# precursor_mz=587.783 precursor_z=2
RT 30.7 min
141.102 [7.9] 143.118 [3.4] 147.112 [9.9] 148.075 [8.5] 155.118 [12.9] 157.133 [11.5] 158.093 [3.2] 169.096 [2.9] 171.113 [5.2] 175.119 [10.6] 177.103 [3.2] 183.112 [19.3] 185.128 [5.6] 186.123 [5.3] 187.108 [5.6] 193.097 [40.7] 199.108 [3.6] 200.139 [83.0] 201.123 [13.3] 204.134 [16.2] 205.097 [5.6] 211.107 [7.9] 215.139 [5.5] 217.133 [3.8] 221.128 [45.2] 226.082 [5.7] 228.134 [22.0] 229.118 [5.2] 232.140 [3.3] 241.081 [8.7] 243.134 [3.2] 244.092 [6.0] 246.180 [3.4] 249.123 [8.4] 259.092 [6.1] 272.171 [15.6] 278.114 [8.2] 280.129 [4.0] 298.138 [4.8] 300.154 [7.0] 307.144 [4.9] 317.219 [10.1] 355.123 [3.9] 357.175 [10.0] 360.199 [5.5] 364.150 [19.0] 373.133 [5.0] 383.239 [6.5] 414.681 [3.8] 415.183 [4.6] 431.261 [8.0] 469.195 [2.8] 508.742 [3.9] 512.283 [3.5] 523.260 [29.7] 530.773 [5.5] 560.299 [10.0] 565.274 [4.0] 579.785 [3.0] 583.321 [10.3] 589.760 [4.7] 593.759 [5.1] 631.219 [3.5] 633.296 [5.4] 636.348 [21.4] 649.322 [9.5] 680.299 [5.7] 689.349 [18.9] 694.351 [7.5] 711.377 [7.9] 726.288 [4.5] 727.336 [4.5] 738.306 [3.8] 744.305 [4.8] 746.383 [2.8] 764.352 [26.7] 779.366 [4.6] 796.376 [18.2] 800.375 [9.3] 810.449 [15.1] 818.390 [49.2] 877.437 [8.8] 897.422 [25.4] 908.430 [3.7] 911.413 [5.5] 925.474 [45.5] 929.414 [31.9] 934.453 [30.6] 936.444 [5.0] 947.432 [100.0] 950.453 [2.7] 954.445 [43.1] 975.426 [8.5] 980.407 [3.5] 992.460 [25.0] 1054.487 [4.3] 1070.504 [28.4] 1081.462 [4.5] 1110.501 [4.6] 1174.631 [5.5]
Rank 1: NLEEEENLGK
Reliability: 99%
Explained intensity: 34% | Backbone bonds with an ion: 8 of 9 | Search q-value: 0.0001 | From protein: Nestin (NES, P48681) | Organism: Homo sapiens | Residues the ladder does not order: N1-L2
Peak labels:
y1	147.112
y2-18	186.123
y2-17	187.108
a2	200.139
y2	204.134
b2-17	211.107
b2	228.134
y3	317.219
int. EEN-18	355.123
b3	357.175
int. EEN	373.133
y4	431.261
b4-17	469.195
y5	560.299
y6	689.349
b6-18	726.288
b6	744.305
y7-18	800.375
y7	818.390
y8-18	929.414
y8	947.432

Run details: Source organism: Homo sapiens. Sample conditions: material: kidney allograft glomeruli (laser-microdissected, FFPE). Enzyme: trypsin. Instrument of acquisition: Q Exactive.